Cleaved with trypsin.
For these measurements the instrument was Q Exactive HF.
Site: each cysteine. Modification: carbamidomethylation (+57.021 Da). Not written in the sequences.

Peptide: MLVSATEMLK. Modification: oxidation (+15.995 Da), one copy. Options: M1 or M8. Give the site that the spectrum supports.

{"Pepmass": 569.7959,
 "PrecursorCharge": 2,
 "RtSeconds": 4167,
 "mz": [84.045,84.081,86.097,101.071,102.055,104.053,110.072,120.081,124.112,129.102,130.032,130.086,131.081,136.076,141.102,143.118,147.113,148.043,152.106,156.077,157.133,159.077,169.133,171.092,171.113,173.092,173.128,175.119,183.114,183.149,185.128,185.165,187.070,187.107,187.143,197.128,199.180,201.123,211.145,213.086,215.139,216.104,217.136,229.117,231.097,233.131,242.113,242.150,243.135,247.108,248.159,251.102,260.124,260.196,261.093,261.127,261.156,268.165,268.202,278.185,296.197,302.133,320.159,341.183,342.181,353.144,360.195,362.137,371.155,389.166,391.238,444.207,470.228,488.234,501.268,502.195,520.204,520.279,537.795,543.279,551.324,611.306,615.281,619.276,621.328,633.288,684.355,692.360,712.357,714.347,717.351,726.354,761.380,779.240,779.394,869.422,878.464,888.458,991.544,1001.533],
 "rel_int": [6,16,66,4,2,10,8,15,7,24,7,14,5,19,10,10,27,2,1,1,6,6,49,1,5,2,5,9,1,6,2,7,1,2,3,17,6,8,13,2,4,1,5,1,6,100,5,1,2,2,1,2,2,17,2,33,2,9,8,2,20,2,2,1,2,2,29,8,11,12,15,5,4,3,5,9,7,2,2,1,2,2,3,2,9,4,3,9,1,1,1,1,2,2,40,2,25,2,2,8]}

A fit to b2 at 261.127, b3 at 360.195 and y7 at 779.394 is obtained with M1 and not with M8. Answer: M1 (M(ox)LVSATEMLK).

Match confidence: 99%
Annotation: 233.131 (a2), 86.097 (immonium L/I), 779.394 (y7), 261.127 (b2), 360.195 (b3), 147.113 (y1), 878.464 (y8), 129.102 (y1-H2O), 296.197 (b3-CH4SO), 197.128 (b2-CH4SO), 260.196 (y2), 84.081 (immonium K-NH3), 391.238 (y3), 130.086 (y1-NH3), 389.166 (internal SATE), 104.053 (immonium M), 692.360 (y6), 621.328 (y5), 362.137 (internal TEM), 231.097 (internal TE), 84.045 (immonium E-H2O), 159.077 (internal SA), 131.081 (internal SA-CO), 242.113 (internal SAT-H2O), 684.355 (b7-CH4SO), 102.055 (immonium E), 991.544 (y9), 173.092 (internal AT), 342.181 (b3-H2O), 187.107 (internal VS), 213.086 (internal TE-H2O), 520.279 (y4), 761.380 (y7-H2O), 261.093 (internal EM), 537.795 (precursor-CH4SO^2), 302.133 (internal ATE), 260.124 (internal SAT)